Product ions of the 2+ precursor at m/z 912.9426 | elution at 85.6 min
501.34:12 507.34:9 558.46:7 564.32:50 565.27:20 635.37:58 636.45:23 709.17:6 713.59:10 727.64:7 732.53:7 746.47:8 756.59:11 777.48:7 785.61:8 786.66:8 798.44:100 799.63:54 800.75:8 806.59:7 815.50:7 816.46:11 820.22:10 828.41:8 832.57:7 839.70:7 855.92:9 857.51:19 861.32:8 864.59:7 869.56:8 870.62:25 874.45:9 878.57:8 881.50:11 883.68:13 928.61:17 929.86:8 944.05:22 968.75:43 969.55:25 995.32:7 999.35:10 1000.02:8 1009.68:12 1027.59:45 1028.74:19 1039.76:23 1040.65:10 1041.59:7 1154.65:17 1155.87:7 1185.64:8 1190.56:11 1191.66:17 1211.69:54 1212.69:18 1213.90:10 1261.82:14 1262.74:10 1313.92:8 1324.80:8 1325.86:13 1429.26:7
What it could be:
#1 IEEELGDAAVYAGANFR | very strong, 99%
Chemical formula: C80H121N21O28
Mass error: +0.9 ppm
Explained intensity: 66%
Bond coverage: 11 of 16
Precursor neutral mass: 1823.871 Da
Fragment ions:
- 501.34: b4
- 507.34: y4
- 564.32: y5
- 565.27: y5+i
- 635.37: y6
- 636.45: y6+i
- 727.64: y14²⁺
- 786.66: b7
- 798.44: y7
- 799.63: y7+i
- 857.51: b8
- 928.61: b9
- 968.75: y9
- 969.55: y9+i
- 1009.68: b10-H2O
- 1027.59: b10
- 1028.74: b10+i
- 1039.76: y10
- 1040.65: y10+i
- 1154.65: y11
- 1190.56: b11
- 1211.69: y12
- 1212.69: y12+i
- 1261.82: b12
- 1262.74: b12+i
- 1324.80: y13

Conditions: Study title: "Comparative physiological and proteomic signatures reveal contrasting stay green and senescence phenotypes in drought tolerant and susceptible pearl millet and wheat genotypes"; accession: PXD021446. Organisms in this study: Triticum aestivum and [Pennisetum] glaucum subsp. monodii. The protein sample was treated with trypsin for digestion. Fragmentation by CID; spectra measured on LTQ Orbitrap Elite. Fragment masses are of low resolution, good to about 0.5 m/z.